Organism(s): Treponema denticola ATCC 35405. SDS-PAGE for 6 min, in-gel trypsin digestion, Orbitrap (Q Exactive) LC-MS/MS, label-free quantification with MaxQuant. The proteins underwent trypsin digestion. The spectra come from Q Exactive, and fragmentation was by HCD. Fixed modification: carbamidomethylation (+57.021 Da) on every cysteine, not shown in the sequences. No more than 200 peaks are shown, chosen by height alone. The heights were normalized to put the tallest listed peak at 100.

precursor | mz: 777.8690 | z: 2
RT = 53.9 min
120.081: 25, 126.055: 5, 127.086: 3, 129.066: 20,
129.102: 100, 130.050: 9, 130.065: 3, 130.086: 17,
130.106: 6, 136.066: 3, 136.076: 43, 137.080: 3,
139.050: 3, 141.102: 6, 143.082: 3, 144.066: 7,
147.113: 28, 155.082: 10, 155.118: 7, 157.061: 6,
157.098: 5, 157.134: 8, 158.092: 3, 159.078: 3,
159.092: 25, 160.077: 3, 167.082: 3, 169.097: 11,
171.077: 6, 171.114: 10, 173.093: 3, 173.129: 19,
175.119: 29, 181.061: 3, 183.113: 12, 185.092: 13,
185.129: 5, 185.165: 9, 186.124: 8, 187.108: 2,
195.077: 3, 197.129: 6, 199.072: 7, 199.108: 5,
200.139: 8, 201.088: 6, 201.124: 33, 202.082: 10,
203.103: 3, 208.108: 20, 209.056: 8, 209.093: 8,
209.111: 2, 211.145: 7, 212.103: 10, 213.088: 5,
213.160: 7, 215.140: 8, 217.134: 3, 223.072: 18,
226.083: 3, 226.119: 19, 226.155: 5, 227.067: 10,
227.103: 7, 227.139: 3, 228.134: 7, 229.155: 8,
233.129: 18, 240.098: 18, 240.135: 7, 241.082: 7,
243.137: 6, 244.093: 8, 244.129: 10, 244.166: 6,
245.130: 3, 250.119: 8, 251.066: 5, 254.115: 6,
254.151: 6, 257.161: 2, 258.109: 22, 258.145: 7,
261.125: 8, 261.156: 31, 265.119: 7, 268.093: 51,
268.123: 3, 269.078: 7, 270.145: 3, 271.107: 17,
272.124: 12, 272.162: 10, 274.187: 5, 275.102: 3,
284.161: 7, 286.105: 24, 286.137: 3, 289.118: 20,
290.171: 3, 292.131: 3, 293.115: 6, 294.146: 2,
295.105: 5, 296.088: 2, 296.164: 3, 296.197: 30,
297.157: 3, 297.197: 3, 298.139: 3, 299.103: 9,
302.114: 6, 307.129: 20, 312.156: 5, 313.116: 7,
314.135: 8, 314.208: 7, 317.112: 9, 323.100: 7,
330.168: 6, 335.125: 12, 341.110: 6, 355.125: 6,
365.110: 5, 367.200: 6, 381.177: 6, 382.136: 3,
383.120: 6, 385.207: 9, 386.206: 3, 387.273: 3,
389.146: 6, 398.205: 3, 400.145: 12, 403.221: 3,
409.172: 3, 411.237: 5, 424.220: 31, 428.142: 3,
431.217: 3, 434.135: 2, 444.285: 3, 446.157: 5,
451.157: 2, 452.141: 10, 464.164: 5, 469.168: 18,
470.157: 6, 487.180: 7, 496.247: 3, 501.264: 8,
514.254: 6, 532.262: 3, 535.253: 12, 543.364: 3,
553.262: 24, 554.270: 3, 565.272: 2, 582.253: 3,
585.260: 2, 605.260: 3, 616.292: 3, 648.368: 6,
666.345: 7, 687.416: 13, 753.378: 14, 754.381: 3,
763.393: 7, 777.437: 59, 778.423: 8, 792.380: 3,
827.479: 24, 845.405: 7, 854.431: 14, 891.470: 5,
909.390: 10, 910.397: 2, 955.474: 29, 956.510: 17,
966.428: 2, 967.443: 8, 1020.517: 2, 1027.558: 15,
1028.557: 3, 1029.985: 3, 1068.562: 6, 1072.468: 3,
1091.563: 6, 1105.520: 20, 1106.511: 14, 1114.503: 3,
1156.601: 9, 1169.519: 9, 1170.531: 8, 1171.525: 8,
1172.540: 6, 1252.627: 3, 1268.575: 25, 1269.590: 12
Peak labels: 147.113 [y1] | 261.156 [y2] | 424.220 [y3] | 553.262 [y4] | 666.345 [y5] | 753.378 [y6] | 854.431 [y7] | 955.474 [y8] | 1068.562 [y9] | 157.061 [b1] | 286.105 [b2] | 400.145 [b3] | 487.180 [b4] | 129.102 [y1-H2O] | 130.086 [y1-NH3] | 244.129 [y2-NH3] | 535.253 [y4-H2O] | 268.093 [b2-H2O] | 269.078 [b2-NH3] | 382.136 [b3-H2O] | 383.120 [b3-NH3] | 469.168 [b4-H2O] | 470.157 [b4-NH3] | 582.253 [b5-H2O] | 1114.503 [b10-NH3] | 129.066 [a1] | 258.109 [a2] | 312.156 [int SIE-H2O] | 330.168 [int SIE] | 403.221 [int SITT] | 431.217 [int TSIE] | 136.076 [Y immonium] | 137.080 [Y immonium isotope] | 245.130 [y2-NH3 isotope] | 554.270 [y4 isotope] | 754.381 [y6 isotope]
Candidate peptides:
1. [+42.0106]-NENSITTSIEYNK (90%)
Modified residues: acetylation on the N-terminus | Calculated mass: 1553.7209 Da | Matched intensity: 31% | Cleavages seen: 12 of 12 | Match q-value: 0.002 | From protein: Urocanate hydratase (hutU, Q73JG9) | Protein's organism: Treponema denticola | Neutral mass: 1553.723 Da | Order not shown by the fragments: none